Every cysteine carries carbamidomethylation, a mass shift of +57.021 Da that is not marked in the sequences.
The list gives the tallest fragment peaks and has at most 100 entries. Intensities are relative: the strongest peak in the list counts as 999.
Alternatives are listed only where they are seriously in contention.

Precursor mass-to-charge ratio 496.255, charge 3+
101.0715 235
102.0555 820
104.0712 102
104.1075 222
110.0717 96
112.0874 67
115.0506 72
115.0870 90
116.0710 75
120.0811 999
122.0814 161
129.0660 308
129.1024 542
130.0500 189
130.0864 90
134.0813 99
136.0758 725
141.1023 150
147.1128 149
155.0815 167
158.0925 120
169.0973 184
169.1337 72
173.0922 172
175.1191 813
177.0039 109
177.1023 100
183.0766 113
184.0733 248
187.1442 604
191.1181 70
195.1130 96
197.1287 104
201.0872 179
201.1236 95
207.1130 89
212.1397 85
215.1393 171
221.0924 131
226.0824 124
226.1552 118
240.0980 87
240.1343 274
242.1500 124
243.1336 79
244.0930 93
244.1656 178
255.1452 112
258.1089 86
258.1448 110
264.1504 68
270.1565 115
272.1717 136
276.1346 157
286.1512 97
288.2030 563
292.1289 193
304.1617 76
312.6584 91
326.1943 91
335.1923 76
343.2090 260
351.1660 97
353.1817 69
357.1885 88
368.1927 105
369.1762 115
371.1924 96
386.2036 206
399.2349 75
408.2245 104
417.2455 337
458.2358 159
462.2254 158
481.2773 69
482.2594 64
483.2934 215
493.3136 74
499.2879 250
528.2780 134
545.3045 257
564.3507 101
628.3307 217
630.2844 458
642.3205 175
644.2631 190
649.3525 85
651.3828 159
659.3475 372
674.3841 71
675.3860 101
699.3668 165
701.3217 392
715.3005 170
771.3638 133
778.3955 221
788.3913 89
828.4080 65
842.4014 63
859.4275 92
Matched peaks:
101.0715,imm(Q)
102.0555,imm(E)
112.0874,imm(R-NH3)
158.0925,y_1-NH3
175.1191,y_1
240.1343,b_2-H2O
258.1448,b_2
264.1504,y_4-H2O(2+)
288.2030,y_2
353.1817,EQL-H2O internal
368.1927,b_3-H2O
369.1762,b_3-NH3
371.1924,EQL internal
386.2036,b_3
399.2349,y_3-H2O
417.2455,y_3
481.2773,b_4-H2O
482.2594,b_4-NH3
499.2879,b_4
528.2780,y_4-NH3
545.3045,y_4
628.3307,b_5
642.3205,y_5-NH3
659.3475,y_5
699.3668,b_6
771.3638,y_6-NH3
788.3913,y_6
828.4080,b_7
842.4014,y_7-NH3
859.4275,y_7
ID: KEQLEAENQELR
Probability correct: 99%
Other candidates: -
Mods: none
Elemental formula: C61H103N19O24
Matched intensity: 34%
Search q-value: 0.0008
From protein: c-Myc-binding protein (BOX15_Mlig003992g1, A0A267DXN0)
Residues: 76-87
Organism: Macrostomum lignano
Order not fixed by the main ion series: K1-E2

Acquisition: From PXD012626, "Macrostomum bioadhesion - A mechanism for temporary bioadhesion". Sample: Macrostomum lignano. Sample conditions: strain: DV1. Protease used: trypsin. Instrument = Q Exactive; fragmentation = HCD.